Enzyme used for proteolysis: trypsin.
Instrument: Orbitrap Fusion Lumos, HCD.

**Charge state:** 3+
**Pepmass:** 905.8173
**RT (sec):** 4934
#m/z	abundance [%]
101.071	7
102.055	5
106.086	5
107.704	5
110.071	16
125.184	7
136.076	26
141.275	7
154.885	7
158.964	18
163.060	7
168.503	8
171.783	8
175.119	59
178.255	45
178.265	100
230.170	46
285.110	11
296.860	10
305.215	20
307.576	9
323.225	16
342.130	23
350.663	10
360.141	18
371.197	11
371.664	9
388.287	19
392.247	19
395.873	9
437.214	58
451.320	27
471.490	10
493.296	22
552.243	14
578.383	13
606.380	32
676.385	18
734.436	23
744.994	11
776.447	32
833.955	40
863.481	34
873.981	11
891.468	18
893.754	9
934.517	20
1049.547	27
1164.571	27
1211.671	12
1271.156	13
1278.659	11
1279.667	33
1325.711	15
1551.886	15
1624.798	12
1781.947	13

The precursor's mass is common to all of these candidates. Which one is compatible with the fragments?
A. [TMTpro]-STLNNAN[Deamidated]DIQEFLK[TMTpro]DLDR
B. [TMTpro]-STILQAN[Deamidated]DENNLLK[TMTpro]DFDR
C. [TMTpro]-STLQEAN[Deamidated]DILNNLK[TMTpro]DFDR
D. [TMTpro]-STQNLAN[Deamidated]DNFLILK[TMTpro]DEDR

Candidate C, [TMTpro]-STLQEAN[Deamidated]DILNNLK[TMTpro]DFDR. Matched fragment ions of the b and y series: 5 for A, 7 for B, 19 for C and 4 for D.

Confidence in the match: firm, 99%
Identified fragments: Q immonium (101.071), E immonium (102.055), y(1) (175.119), whole tag (305.215), b(1) (392.247), y(3) (437.214), b(2) (493.296), y(4) (552.243), a(3) (578.383), b(3) (606.380), b(4) (734.436), y(10)(2+) (776.447), y(11)(2+) (833.955), b(5) (863.481), y(12)(2+) (891.468), b(6) (934.517), b(7) (1049.547), b(8) (1164.571), y(7) (1211.671), b(17)(2+) (1271.156), y(8) (1325.711), y(10) (1551.886), y(12) (1781.947)